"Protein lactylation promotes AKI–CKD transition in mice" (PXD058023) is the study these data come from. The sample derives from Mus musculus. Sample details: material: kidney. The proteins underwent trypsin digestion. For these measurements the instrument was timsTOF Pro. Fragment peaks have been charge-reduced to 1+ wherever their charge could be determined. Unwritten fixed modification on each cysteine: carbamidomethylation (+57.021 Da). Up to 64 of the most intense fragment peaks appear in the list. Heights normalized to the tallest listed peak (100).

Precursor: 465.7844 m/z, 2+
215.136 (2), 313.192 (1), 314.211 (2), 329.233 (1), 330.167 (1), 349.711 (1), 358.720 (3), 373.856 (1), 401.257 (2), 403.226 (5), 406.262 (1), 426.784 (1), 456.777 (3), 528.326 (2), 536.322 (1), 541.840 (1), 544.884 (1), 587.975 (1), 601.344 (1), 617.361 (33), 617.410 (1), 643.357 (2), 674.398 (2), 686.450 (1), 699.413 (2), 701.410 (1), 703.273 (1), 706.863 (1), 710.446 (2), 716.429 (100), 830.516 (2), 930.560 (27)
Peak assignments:
- y3, 403.226
- y4, 617.361
- y5, 716.429
- y5 2+, 358.720
- b2, 215.136
- b3, 314.211
- b5, 643.357
- y5-NH3, 699.413
- y5-H2O 2+, 349.711
- y6-H2O 2+, 406.262
- prec-H2O 2+, 456.777
- prec, 930.560
- internal-K[hydroxyisobutyryl]D, 330.167
Call: TLVK[hydroxyisobutyryl]DLR
Confidence in the match: 45%
Not ruled out: TIVK[hydroxyisobutyryl]DIR, 45%
Observed mass: 929.554 Da